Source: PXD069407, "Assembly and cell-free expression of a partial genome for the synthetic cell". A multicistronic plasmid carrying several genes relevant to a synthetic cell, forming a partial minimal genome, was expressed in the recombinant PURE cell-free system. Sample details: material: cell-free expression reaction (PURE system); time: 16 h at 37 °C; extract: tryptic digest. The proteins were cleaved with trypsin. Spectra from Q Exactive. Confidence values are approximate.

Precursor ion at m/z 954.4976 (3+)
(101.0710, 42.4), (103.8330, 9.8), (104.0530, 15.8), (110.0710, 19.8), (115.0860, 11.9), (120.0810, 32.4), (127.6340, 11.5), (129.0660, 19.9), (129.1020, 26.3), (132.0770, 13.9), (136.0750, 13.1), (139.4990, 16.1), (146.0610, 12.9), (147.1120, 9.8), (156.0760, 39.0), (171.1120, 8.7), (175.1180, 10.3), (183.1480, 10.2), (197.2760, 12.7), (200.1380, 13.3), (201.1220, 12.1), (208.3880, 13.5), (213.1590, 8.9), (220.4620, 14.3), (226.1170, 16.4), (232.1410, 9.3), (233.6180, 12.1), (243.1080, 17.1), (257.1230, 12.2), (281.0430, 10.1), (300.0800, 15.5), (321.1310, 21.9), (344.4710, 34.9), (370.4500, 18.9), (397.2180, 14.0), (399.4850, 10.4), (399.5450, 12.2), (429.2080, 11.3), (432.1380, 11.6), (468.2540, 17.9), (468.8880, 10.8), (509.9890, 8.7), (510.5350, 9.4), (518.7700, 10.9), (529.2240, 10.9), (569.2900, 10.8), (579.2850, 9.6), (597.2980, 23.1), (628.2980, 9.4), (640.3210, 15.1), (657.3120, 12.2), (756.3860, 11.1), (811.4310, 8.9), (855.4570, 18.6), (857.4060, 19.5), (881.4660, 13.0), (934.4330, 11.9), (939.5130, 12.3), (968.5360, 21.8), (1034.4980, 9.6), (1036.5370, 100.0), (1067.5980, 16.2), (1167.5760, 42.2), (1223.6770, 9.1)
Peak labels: y1 (156.0760); y3 (397.2180); y4 (468.2540); y5 (597.2980); y7 (811.4310); y9 (1036.5370); y9^2 (518.7700); y10 (1167.5760); b2 (129.0660); b3 (257.1230); b5 (429.2080); b7 (657.3120); b8 (756.3860); b9 (855.4570); b10 (968.5360); b11 (1067.5980); y4-NH3^2 (226.1170); y5-H2O (579.2850); a2 (101.0710); VA internal (171.1120); IV internal (213.1590); PQTIE internal (569.2900); immonium M (104.0530); immonium H (110.0710)
Rank 1: GAQATDIVVLVVAADDGVMPQTIEAIQH
Estimated probability: 0.99
Elemental formula: C124H205N33O42S; Error: +2.4 ppm; Backbone bonds with an ion: 15 of 27; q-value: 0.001; Termini: one end was not made by the enzyme; Order taken from the database: G1-A2, A4-T5, D6-I7, V12-V18, P20-Q21, T22-I23, I26-Q27